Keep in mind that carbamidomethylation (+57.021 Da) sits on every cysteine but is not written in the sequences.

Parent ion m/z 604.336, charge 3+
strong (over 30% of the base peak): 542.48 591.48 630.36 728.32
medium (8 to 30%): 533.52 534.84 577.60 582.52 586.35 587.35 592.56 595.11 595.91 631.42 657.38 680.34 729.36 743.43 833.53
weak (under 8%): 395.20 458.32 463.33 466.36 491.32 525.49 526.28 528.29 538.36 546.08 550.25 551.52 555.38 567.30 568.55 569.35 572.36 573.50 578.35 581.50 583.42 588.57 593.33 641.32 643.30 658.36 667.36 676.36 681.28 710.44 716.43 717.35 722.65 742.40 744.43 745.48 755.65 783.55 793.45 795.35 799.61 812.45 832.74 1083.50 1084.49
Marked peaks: y6 630.36, y7 743.43, y10 1083.50, y10^2+ 542.48, y11^2+ 577.60, b5 586.35, b6 657.38, b10^2+ 534.84, b11^2+ 591.48, y10-H2O^2+ 533.52, b11-H2O^2+ 582.52, b7 or y14^2+ 728.32, y6 isotope 631.42, y7 isotope 744.43, y10 isotope 1084.49
First choice: KDLTQAAPNELGDIVVK
How sure: confident, 99%
Runners-up: none
Calculated monoisotopic mass: 1809.9836 Da | Share of listed intensity explained: 56% | Backbone bonds with an ion: 5 of 16 | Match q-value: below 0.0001

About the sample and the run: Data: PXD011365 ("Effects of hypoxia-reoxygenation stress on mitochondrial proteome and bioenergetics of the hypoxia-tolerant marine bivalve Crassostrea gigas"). Species: Magallana gigas. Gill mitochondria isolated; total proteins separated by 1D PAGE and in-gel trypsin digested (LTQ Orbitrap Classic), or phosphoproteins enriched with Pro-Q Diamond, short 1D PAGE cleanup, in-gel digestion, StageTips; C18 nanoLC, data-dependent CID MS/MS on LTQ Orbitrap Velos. Experimental condition: material: gill mitochondria; extract: phosphoprotein-enriched mitochondrial proteins. Proteins were cut into peptides with trypsin. Fragment masses are of low resolution, good to about 0.5 m/z.